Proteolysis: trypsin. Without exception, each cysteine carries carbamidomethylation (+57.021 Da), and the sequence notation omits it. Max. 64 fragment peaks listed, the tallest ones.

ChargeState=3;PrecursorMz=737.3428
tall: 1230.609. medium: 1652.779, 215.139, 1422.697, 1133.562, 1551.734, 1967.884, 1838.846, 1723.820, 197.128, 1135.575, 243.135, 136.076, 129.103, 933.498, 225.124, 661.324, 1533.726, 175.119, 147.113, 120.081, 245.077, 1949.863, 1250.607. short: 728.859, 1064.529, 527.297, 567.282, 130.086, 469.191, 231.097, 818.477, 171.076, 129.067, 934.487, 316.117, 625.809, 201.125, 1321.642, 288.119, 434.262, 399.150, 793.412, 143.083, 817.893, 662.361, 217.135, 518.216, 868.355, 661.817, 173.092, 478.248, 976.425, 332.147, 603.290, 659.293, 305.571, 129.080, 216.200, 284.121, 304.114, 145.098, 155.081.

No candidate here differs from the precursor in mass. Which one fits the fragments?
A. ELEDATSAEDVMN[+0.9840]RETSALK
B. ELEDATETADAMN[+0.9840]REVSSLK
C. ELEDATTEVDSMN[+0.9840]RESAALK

It's B: ELEDATETADAMN[+0.9840]REVSSLK. Matched fragment ions of the b and y series: 8 for A, 18 for B and 10 for C.

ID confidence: 0.99
Interpreted peaks: y15 (1652.779), a2 (215.139), y13 (1422.697), y14 (1551.734), y18 (1967.884), y17 (1838.846), y16 (1723.820), y10 (1135.575), b2 (243.135), y1-H2O (129.103), y8 (933.498), b2-H2O (225.124), y12++ (661.324), y14-H2O (1533.726), y1 (147.113), internal-ED (245.077), y18-H2O (1949.863), y11 (1250.607), y9 (1064.529), y1-NH3 (130.086), b4-H2O (469.191), internal-TE (231.097), y7 (818.477), internal-EDA (316.117), y11++ (625.809), internal-SL (201.125), y12 (1321.642), internal-DAT (288.119), y4 (434.262), y15-H2O++ (817.893), internal-AT (173.092), internal-TET (332.147), b6 (659.293), internal-AT-CO (145.098), internal-AT-H2O (155.081)